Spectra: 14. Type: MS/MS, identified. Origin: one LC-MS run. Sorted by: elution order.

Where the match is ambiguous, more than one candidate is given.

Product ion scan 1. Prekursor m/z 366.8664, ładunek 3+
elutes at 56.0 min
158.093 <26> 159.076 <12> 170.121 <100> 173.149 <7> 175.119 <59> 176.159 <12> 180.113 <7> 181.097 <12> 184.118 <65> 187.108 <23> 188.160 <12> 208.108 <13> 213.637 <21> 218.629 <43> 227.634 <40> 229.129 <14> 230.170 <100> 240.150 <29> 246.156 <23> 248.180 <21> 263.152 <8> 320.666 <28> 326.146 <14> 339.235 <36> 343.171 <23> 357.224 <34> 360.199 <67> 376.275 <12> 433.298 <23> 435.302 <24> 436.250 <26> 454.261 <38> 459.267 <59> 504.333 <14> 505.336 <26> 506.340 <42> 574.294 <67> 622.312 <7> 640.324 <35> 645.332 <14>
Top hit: (tmt)-HSADVNAR, almost certain, 99%
Explained intensity: 64% | Stretches of unproven order: none
Matched peaks: 158.09 [y1-NH3+] | 159.08 [int(SA)] | 175.12 [y1+] | 184.12 [b1++] | 218.63 [b2-H2O++] | 227.63 [b2++] | 229.13 [y2-NH3+] | 230.17 [whole tag] | 246.16 [y2+] | 263.15 [b3++] | 320.67 [b4++] | 339.24 [a1+] | 343.17 [y3-NH3+] | 360.20 [y3+] | 436.25 [b2-H2O+] | 454.26 [b2+] | 459.27 [y4+] | 574.29 [y5+] | 622.31 [b4-H2O+] | 640.32 [b4+] | 645.33 [y6+]

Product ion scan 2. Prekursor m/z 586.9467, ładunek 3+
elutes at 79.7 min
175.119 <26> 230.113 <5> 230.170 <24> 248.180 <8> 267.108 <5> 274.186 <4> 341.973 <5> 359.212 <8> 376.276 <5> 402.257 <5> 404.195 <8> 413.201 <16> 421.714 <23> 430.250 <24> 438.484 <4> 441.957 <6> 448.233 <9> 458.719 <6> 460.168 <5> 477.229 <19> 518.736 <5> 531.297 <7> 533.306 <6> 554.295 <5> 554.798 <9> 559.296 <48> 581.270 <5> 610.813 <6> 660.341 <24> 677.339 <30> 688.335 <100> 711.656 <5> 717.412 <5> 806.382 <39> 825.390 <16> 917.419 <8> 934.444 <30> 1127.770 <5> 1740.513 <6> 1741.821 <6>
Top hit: (tmt)-EAEEHQETQC(cam)LR, almost certain, 99%
Explained intensity: 80% | Taxon: Homo sapiens | Stretches of unproven order: T8-Q9, C10-L11
Matched peaks: 175.12 [y1+] | 230.11 [int(TQ)] | 230.17 [whole tag] | 267.11 [int(EH)] | 359.21 [b1+] | 402.26 [a2+] | 404.20 [b5-H2O++] | 413.20 [b5++] | 430.25 [b2+] | 448.23 [y3+] | 458.72 [y7-H2O++] | 477.23 [b6++] | 531.30 [a3+] | 559.30 [b3+] | 581.27 [precursor-NH3+++] | 660.34 [a4+] | 677.34 [y5+] | 688.34 [b4+] | 806.38 [y6+] | 825.39 [b5+] | 917.42 [y7-NH3+] | 934.44 [y7+]

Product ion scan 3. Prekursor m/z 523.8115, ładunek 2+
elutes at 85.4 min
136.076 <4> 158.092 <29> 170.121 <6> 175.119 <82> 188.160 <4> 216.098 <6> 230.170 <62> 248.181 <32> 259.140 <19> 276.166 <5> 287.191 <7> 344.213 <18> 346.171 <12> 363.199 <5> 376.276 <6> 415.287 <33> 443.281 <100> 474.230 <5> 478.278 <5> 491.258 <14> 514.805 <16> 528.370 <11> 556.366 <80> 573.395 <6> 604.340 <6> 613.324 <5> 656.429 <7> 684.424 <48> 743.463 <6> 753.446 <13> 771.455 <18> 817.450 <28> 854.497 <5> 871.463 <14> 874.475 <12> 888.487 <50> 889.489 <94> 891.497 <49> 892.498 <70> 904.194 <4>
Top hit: (tmt)-GGVIQSTR, almost certain, 99%
Explained intensity: 61% | Taxon: Homo sapiens | Stretches of unproven order: none
Matched peaks: 158.09 [y1-NH3+] | 175.12 [y1+] | 216.10 [int(QS)] | 230.17 [whole tag] | 259.14 [y2-NH3+] | 276.17 [y2+] | 287.19 [b1+] | 344.21 [b2+] | 346.17 [y3-NH3+] | 363.20 [y3+] | 415.29 [a3+] | 443.28 [b3+] | 474.23 [y4-NH3+] | 491.26 [y4+] | 514.81 [precursor-H2O++] | 528.37 [a4+] | 556.37 [b4+] | 604.34 [y5+] | 656.43 [a5+] | 684.42 [b5+] | 743.46 [a6+] | 753.45 [b6-H2O+] | 771.46 [b6+] | 854.50 [b7-H2O+]

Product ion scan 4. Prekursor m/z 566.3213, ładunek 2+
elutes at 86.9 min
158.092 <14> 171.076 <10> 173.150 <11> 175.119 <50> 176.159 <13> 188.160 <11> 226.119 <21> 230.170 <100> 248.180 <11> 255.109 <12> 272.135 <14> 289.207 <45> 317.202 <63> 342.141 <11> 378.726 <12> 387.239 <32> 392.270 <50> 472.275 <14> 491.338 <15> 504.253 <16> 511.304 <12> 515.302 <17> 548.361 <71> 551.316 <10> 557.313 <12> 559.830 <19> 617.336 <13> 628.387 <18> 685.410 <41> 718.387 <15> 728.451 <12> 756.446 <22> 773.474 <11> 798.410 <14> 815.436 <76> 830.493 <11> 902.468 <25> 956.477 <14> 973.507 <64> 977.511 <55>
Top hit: (tmt)-SPTLGASNR, almost certain, 99%
Explained intensity: 51% | Taxon: Homo sapiens | Stretches of unproven order: S7-N8
Matched peaks: 158.09 [y1-NH3+] | 175.12 [y1+] | 230.17 [whole tag] | 272.14 [y2-NH3+] | 289.21 [a1+] | 317.20 [b1+] | 504.25 [y5+] | 515.30 [b3+] | 557.31 [precursor-H2O++] | 617.34 [y6+] | 628.39 [b4+] | 685.41 [b5+] | 718.39 [y7+] | 728.45 [a6+] | 756.45 [b6+] | 798.41 [y8-NH3+] | 815.44 [y8+]

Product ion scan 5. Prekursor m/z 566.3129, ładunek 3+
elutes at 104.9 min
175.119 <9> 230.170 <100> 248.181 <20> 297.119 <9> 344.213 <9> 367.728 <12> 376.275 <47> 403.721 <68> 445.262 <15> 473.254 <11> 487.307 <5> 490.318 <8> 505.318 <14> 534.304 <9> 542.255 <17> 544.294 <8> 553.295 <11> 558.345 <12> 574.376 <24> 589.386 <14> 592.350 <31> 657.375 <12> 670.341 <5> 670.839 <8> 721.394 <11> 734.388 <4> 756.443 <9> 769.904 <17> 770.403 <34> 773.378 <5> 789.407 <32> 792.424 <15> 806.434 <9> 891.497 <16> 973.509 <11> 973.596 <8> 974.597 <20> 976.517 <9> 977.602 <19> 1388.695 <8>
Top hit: (tmt)-FGRTDVAESEK(tmt), almost certain, 99%
Explained intensity: 52% | Stretches of unproven order: F1-D5
Matched peaks: 230.17 [whole tag] | 376.28 [y1+] | 403.72 [b5++] | 487.31 [y2-H2O+] | 505.32 [y2+] | 544.29 [b8-H2O++] | 553.30 [b8++] | 592.35 [y3+] | 721.39 [y4+] | 789.41 [b5-NH3+] | 792.42 [y5+] | 806.43 [b5+] | 891.50 [y6+]

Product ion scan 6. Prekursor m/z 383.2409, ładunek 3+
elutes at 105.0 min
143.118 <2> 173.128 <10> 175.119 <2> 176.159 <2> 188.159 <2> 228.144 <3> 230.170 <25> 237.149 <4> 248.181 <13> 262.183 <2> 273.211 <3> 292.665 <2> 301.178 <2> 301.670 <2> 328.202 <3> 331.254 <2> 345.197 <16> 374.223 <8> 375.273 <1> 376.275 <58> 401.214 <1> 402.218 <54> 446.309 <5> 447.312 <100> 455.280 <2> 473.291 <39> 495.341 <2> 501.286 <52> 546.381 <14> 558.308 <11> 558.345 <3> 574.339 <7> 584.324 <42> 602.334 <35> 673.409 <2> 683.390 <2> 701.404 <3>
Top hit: (tmt)-DGVTVAK(tmt), almost certain, 99%
Explained intensity: 85% | Taxon: Homo sapiens | Stretches of unproven order: none
Matched peaks: 230.17 [whole tag] | 345.20 [b1+] | 374.22 [a2+] | 376.28 [y1+] | 402.22 [b2+] | 447.31 [y2+] | 473.29 [a3+] | 501.29 [b3+] | 546.38 [y3+] | 574.34 [a4+] | 584.32 [b4-H2O+] | 602.33 [b4+] | 673.41 [a5+] | 683.39 [b5-H2O+] | 701.40 [b5+]

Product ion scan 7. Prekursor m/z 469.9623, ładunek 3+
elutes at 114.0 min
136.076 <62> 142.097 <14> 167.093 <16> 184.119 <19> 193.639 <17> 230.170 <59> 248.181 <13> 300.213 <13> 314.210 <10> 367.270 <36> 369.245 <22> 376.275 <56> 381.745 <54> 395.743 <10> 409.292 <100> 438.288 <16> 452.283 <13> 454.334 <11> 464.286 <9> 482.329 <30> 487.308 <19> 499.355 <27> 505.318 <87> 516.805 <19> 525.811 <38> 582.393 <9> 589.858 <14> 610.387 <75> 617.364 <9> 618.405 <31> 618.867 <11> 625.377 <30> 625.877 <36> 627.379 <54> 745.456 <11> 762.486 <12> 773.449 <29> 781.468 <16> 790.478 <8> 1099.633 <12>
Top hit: (tmt)-RLQYLEK(tmt), almost certain, 99%
Explained intensity: 52% | Taxon: Homo sapiens | Stretches of unproven order: none
Matched peaks: 136.08 [immonium Y] | 193.64 [b1++] | 230.17 [whole tag] | 314.21 [b3++] | 376.28 [y1+] | 395.74 [b4++] | 452.28 [b5++] | 464.29 [precursor-NH3+++] | 482.33 [b2-NH3+] | 487.31 [y2-H2O+] | 499.36 [b2+] | 505.32 [y2+] | 516.81 [b6++] | 610.39 [b3-NH3+] | 618.41 [y3+] | 762.49 [a4+] | 773.45 [b4-NH3+] | 781.47 [y4+] | 790.48 [b4+]

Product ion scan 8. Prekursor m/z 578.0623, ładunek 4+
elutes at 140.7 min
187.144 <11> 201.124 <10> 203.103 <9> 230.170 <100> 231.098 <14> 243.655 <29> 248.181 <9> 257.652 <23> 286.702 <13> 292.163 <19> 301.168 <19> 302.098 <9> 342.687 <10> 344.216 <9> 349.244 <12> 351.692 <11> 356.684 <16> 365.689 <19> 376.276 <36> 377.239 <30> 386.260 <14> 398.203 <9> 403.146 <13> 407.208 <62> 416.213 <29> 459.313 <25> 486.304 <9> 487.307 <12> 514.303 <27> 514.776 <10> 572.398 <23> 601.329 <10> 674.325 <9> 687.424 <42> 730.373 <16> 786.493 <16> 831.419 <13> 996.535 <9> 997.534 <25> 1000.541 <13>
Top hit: (tmt)-FHSETLTEGDLVDLM(ox)K(tmt), highly likely, 90%
Explained intensity: 71% | Taxon: Homo sapiens | Stretches of unproven order: L6-M15
Matched peaks: 203.10 [int(ET-CO)] | 230.17 [whole tag] | 231.10 [int(ET)] | 257.65 [b2++] | 292.16 [b3-H2O++] | 301.17 [b3++] | 302.10 [int(EGD)] | 349.24 [a1+] | 356.68 [b4-H2O++] | 365.69 [b4++] | 376.28 [y1+] | 377.24 [b1+] | 403.15 [int(TEGD)] | 407.21 [b5-H2O++] | 416.21 [b5++] | 459.31 [y2-CH4SO+] | 486.30 [a2+] | 572.40 [y3-CH4SO+] | 601.33 [b3+] | 687.42 [y4-CH4SO+] | 730.37 [b4+] | 786.49 [y5-CH4SO+] | 831.42 [b5+]

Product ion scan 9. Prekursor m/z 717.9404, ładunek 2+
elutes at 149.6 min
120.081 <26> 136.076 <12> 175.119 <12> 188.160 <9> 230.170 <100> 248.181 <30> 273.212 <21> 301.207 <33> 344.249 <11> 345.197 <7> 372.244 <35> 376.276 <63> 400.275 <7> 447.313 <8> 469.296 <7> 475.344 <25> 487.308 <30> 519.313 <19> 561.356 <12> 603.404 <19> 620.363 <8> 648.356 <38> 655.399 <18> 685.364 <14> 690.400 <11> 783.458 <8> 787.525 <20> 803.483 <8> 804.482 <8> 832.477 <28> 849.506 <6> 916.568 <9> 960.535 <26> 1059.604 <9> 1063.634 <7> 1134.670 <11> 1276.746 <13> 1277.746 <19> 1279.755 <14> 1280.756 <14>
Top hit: (tmt)-AAFEALQVK(tmt), almost certain, 99%
Explained intensity: 67% | Taxon: Homo sapiens | Stretches of unproven order: A5-L6
Matched peaks: 120.08 [immonium F] | 230.17 [whole tag] | 273.21 [a1+] | 301.21 [b1+] | 344.25 [a2+] | 372.24 [b2+] | 376.28 [y1+] | 475.34 [y2+] | 519.31 [b3+] | 603.40 [y3+] | 620.36 [a4+] | 648.36 [b4+] | 787.53 [y5+] | 804.48 [a6+] | 832.48 [b6+] | 916.57 [y6+] | 960.54 [b7+] | 1059.60 [b8+] | 1063.63 [y7+] | 1134.67 [y8+]

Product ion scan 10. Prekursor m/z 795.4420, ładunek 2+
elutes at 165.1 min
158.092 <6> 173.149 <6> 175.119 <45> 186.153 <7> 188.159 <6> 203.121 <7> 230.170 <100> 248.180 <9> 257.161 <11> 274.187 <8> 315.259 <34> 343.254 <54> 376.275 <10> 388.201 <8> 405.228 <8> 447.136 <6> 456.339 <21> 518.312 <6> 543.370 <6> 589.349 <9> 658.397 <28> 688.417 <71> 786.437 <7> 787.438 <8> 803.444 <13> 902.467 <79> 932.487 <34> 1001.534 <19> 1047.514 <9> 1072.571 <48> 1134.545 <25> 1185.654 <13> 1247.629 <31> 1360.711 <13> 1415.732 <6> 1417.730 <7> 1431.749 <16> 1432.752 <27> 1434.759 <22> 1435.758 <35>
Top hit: (tmt)-LLSDEDVALMVR, almost certain, 99%
Explained intensity: 81% | Taxon: Homo sapiens | Stretches of unproven order: none
Matched peaks: 158.09 [y1-NH3+] | 175.12 [y1+] | 230.17 [whole tag] | 257.16 [y2-NH3+] | 274.19 [y2+] | 315.26 [a1+] | 343.25 [b1+] | 388.20 [y3-NH3+] | 405.23 [y3+] | 447.14 [int(SDED)] | 456.34 [b2+] | 518.31 [y4+] | 543.37 [b3+] | 589.35 [y5+] | 658.40 [b4+] | 688.42 [y6+] | 786.44 [precursor-H2O++] | 787.44 [b5+] | 803.44 [y7+] | 902.47 [b6+] | 932.49 [y8+] | 1001.53 [b7+] | 1047.51 [y9+] | 1072.57 [b8+] | 1134.55 [y10+] | 1185.65 [b9+] | 1247.63 [y11+]

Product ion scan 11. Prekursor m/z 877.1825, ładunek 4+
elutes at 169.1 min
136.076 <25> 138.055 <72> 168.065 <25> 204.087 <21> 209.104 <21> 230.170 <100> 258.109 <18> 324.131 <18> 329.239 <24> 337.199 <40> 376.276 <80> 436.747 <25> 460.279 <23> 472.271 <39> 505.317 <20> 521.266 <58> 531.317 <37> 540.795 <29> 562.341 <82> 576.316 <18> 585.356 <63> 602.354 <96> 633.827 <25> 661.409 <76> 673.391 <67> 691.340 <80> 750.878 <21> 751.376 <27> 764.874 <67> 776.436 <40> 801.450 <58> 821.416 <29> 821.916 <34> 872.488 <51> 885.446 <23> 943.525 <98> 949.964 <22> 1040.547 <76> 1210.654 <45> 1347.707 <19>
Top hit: (tmt)-VMAAAQAAHADDFIQEMEHGIYTDVGEK(tmt), almost certain, 99%
Explained intensity: 78% | Taxon: Homo sapiens | Stretches of unproven order: M17-E18, G20-I21, Y22-T23
Matched peaks: 136.08 [immonium Y] | 209.10 [int(AH)] | 230.17 [whole tag] | 258.11 [int(QE)] | 324.13 [int(HAD)] | 329.24 [b1+] | 376.28 [y1+] | 460.28 [b2+] | 505.32 [y2+] | 531.32 [b3+] | 540.80 [b9++] | 562.34 [y3+] | 576.32 [b10++] | 602.35 [b4+] | 633.83 [b11++] | 661.41 [y4+] | 673.39 [b5+] | 691.34 [b12++] | 764.87 [b13++] | 776.44 [y5+] | 801.45 [b6+] | 821.42 [b14++] | 821.92 [b14++ isotope] | 872.49 [b7+] | 885.45 [b15++] | 943.53 [b8+] | 949.96 [b16++] | 1040.55 [y7+] | 1210.65 [y9+] | 1347.71 [y10+]

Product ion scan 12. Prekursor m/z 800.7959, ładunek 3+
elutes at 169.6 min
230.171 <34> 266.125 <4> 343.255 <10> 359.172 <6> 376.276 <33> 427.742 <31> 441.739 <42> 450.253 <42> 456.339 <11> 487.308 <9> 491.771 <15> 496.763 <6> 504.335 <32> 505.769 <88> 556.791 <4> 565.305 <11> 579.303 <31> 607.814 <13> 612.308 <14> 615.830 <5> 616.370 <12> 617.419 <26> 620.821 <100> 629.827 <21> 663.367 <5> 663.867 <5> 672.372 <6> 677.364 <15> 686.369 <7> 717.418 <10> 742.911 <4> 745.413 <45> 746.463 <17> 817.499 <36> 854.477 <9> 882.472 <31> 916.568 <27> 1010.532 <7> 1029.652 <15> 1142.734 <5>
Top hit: (tmt)-LLC(cam)EHQFTIIVAELQK(tmt), almost certain, 99%
Explained intensity: 81% | Taxon: Homo sapiens | Stretches of unproven order: none
Matched peaks: 230.17 [whole tag] | 266.13 [int(HQ)] | 343.26 [b1+] | 376.28 [y1+] | 441.74 [b5++] | 456.34 [b2+] | 487.31 [y2-NH3+] | 496.76 [b6-H2O++] | 504.34 [y2+] | 505.77 [b6++] | 579.30 [b7++] | 616.37 [b3+] | 617.42 [y3+] | 620.82 [b8-H2O++] | 629.83 [b8++] | 677.36 [b9-H2O++] | 686.37 [b9++] | 717.42 [a4+] | 742.91 [b10++] | 745.41 [b4+] | 746.46 [y4+] | 817.50 [y5+] | 854.48 [a5+] | 882.47 [b5+] | 916.57 [y6+] | 1010.53 [b6+] | 1029.65 [y7+] | 1142.73 [y8+]

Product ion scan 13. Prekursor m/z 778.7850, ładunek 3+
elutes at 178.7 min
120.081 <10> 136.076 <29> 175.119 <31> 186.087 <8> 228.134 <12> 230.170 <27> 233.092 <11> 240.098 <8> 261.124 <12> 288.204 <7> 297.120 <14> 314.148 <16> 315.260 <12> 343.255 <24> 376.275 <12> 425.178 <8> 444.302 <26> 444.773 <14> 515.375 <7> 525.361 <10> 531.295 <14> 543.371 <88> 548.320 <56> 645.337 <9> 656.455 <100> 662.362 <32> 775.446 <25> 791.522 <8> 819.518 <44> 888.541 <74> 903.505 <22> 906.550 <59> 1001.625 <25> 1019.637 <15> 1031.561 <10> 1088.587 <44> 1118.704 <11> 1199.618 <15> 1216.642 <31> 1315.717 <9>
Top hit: (tmt)-ITVLYSLVQGQQLNPYLR, almost certain, 99%
Explained intensity: 92% | Taxon: Homo sapiens | Stretches of unproven order: P15-Y16
Matched peaks: 136.08 [immonium Y] | 175.12 [y1+] | 186.09 [int(QG)] | 228.13 [int(VQ)] | 230.17 [whole tag] | 261.12 [int(PY)] | 288.20 [y2+] | 314.15 [int(QGQ)] | 315.26 [a1+] | 343.26 [b1+] | 444.30 [b2+] | 515.38 [a3+] | 525.36 [b3-H2O+] | 531.30 [y4-NH3+] | 543.37 [b3+] | 548.32 [y4+] | 645.34 [y5-NH3+] | 656.46 [b4+] | 662.36 [y5+] | 775.45 [y6+] | 791.52 [a5+] | 819.52 [b5+] | 888.54 [b6-H2O+] | 903.51 [y7+] | 906.55 [b6+] | 1001.63 [b7-H2O+] | 1019.64 [b7+] | 1031.56 [y8+] | 1088.59 [y9+] | 1118.70 [b8+] | 1199.62 [y10-NH3+] | 1216.64 [y10+] | 1315.72 [y11+]

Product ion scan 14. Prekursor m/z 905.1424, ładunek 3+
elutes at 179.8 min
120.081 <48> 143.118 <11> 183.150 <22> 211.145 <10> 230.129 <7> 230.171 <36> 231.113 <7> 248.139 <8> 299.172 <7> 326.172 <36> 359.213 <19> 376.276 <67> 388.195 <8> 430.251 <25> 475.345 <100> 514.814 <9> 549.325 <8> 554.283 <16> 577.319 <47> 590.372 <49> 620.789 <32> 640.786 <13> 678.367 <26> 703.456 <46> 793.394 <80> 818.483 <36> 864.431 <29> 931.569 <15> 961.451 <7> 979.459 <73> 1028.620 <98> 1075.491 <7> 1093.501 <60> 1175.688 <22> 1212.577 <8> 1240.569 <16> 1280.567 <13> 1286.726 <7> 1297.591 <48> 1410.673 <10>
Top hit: (tmt)-EAFTDADNFGIQFPLDLDVK(tmt), almost certain, 99%
Explained intensity: 93% | Taxon: Homo sapiens | Stretches of unproven order: none
Matched peaks: 120.08 [immonium F] | 183.15 [int(PL-CO)] | 211.15 [int(PL)] | 230.17 [whole tag] | 299.17 [int(GIQ)] | 326.17 [int(PLD)] | 359.21 [b1+] | 376.28 [y1+] | 430.25 [b2+] | 475.35 [y2+] | 514.81 [y7++] | 549.33 [a3+] | 554.28 [int(PLDLD)] | 577.32 [b3+] | 590.37 [y3+] | 678.37 [b4+] | 703.46 [y4+] | 793.39 [b5+] | 818.48 [y5+] | 864.43 [b6+] | 931.57 [y6+] | 961.45 [b7-H2O+] | 979.46 [b7+] | 1028.62 [y7+] | 1075.49 [b8-H2O+] | 1093.50 [b8+] | 1175.69 [y8+] | 1212.58 [a9+] | 1240.57 [b9+] | 1280.57 [b10-NH3+] | 1286.73 [y9-NH3+] | 1297.59 [b10+] | 1410.67 [b11+]

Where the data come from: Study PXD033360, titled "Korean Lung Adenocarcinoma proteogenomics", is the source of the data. Sample organism: Homo sapiens. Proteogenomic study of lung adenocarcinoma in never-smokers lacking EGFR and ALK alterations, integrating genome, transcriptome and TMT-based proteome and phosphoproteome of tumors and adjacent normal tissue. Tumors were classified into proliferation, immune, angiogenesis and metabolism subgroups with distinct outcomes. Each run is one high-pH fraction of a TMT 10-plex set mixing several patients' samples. Recorded for this sample: material: lung tissue; clinical group: never-smoker lung adenocarcinoma without EGFR or ALK alteration; extract: tryptic peptides, high-pH reversed-phase fraction, global proteome; fraction: 15. enzyme=trypsin. Acquired on Q Exactive with HCD.